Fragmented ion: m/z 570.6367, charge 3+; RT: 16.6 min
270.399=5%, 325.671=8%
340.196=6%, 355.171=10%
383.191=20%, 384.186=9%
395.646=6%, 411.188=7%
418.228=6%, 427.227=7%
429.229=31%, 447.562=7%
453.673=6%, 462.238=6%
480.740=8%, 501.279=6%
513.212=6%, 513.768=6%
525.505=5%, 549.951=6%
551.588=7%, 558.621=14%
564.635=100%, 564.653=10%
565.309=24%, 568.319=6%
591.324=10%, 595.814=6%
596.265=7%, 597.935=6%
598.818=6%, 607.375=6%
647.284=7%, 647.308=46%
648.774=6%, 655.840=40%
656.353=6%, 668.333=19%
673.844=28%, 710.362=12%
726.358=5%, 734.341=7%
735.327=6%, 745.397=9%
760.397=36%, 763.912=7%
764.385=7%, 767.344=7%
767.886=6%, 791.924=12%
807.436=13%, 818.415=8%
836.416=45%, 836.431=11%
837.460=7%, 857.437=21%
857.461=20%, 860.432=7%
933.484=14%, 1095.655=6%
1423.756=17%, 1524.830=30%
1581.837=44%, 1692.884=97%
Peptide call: QGTLERPAPLWDAQK
Estimated confidence: 99%
Modifications: none | Formula: C76H120N22O23 | Monoisotopic mass: 1708.8897 Da | Bonds covered: 8 of 14 | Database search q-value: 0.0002 | Species: Caulobacter vibrioides
Matched peaks:
* 383.191 = b4-NH3
* 418.228 = b8-H2O²⁺
* 427.227 = b8²⁺
* 429.229 = y7²⁺
* 564.635 = precursor-H2O³⁺
* 565.309 = internal-PAPLW
* 591.324 = y10²⁺
* 647.308 = y5
* 655.840 = y11²⁺
* 668.333 = b6-NH3
* 673.844 = b12-H2O²⁺
* 760.397 = y6
* 836.431 = b8-NH3
* 857.461 = y7
* 933.484 = b9-NH3
* 1423.756 = y12
* 1524.830 = y13
* 1581.837 = y14

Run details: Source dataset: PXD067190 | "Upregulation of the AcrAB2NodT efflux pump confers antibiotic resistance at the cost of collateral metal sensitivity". This one is from Caulobacter vibrioides. Experimental condition: material: whole cells (total protein fraction). Proteins were proteolysed with trypsin. Instrument for these spectra: timsTOF Pro.